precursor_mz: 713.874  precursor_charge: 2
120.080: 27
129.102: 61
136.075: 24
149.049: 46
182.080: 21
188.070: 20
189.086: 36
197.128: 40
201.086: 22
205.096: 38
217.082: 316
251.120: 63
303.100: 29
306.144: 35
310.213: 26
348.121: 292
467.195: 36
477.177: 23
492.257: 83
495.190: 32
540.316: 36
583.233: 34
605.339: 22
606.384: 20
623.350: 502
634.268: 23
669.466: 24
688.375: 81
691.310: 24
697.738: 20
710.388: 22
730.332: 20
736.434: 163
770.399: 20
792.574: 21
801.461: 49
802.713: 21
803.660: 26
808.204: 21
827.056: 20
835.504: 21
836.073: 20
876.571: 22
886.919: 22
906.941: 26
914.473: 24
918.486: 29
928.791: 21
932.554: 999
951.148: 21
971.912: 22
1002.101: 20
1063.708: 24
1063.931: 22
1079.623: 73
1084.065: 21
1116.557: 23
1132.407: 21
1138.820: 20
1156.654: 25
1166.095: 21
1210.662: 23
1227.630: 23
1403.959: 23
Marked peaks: 623.350 (y6), 736.434 (y7 +L), 835.504 (y8 +V), 932.554 (y9 +P), 1079.623 (y10 +F), 540.316 (y10^2+), 1210.662 (y11 +M), 217.082 (b2 +SE), 348.121 (b3 +M), 495.190 (b4 +F), 691.310 (b6 +PV), 605.339 (y6-H2O), 477.177 (b4-H2O), 189.086 (a2), 467.195 (a4), 197.128 (int(PV)), 310.213 (int(PVL)), 492.257 (int(PGSHL)), 120.080 (imm. F)
Possible identities:
  SEMFPVLPGSHLL	99%
Molecular formula: C66H103N15O18S | Calculated mass: 1425.7326 Da | Backbone bonds with an ion: 6 of 12 | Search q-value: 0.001 | Measured neutral mass: 1425.733 Da | Order not fixed by the main ion series: S1-E2, P8-L13

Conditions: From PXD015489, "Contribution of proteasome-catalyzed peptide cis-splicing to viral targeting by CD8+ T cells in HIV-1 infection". Species of origin: Homo sapiens. No protease step here; the peptides were measured undigested. Spectrometer: Orbitrap Fusion Lumos.